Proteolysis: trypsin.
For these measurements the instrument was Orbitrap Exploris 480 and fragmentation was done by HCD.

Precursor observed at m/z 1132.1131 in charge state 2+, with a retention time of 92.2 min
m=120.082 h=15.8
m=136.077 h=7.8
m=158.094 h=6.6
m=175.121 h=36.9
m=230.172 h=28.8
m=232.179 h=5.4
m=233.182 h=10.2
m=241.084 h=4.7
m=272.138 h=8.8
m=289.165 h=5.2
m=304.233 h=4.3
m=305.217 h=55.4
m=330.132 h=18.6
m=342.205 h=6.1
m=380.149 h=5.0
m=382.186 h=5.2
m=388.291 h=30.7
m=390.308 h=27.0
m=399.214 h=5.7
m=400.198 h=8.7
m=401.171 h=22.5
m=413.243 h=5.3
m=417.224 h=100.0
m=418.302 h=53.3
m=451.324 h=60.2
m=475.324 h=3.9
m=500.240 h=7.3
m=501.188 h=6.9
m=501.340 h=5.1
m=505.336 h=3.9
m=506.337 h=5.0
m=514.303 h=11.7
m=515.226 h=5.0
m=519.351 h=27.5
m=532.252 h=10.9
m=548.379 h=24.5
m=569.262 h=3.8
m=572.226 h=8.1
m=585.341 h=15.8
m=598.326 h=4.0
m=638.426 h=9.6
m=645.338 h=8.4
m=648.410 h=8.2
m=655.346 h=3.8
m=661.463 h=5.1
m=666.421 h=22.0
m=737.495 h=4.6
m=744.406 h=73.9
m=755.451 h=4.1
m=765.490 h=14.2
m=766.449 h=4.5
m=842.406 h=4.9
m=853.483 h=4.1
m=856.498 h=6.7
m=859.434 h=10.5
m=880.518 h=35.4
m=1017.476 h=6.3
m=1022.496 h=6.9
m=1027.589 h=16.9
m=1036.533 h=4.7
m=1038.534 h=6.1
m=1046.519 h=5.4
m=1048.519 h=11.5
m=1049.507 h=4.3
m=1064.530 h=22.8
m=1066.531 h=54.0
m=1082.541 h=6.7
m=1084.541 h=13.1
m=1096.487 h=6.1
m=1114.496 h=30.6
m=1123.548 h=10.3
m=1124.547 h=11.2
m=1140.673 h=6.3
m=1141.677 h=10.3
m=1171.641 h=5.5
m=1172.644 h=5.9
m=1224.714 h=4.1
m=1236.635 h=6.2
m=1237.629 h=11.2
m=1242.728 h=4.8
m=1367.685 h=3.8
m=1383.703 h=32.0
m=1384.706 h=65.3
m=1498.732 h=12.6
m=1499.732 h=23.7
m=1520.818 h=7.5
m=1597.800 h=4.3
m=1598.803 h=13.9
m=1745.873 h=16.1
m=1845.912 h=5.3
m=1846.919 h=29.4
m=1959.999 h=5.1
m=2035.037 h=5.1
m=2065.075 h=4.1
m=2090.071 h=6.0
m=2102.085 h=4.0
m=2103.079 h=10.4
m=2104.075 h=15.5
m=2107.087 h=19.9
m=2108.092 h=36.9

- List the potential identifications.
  {"(tmtpro)-LTFVDFLTYDVLDQNR": "very high, 99%"}

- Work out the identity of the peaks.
  * 417.224 = y3
* 744.406 = y6
* 305.217 = whole tag
* 418.302 = b1
* 175.121 = y1
* 880.518 = b5
* 1383.703 = y11
* 519.351 = b2
* 390.308 = a1
* 666.421 = b3
* 1027.589 = b6
* 120.082 = imm(F)
* 765.490 = b4
* 1498.732 = y12
* 1124.547 = y9 13C
* 532.252 = y4
* 859.434 = y7
* 1123.548 = y9
* 638.426 = a3
* 272.138 = y2-NH3
* 400.198 = y3-NH3
* 645.338 = y5
* 648.410 = b3-H2O
* 136.077 = imm(Y)
* 1022.496 = y8
* 158.094 = y1-NH3
* 1140.673 = b7
* 1236.635 = y10
* 399.214 = y3-H2O
* 1845.912 = y15
* 289.165 = y2
* 501.340 = b2-H2O
* 380.149 = internal TYD
* 515.226 = y4-NH3
* 842.406 = y7-NH3
* 737.495 = a4
* 1597.800 = y13

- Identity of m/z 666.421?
  The peak at m/z 666.421 is assigned to b3, which represents the first 3 residues (LTF), charge 1+.

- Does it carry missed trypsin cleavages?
  No.

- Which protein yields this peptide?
  Glutathione S-transferase Mu 5 (Gstm5, P48774), residues 156 to 171.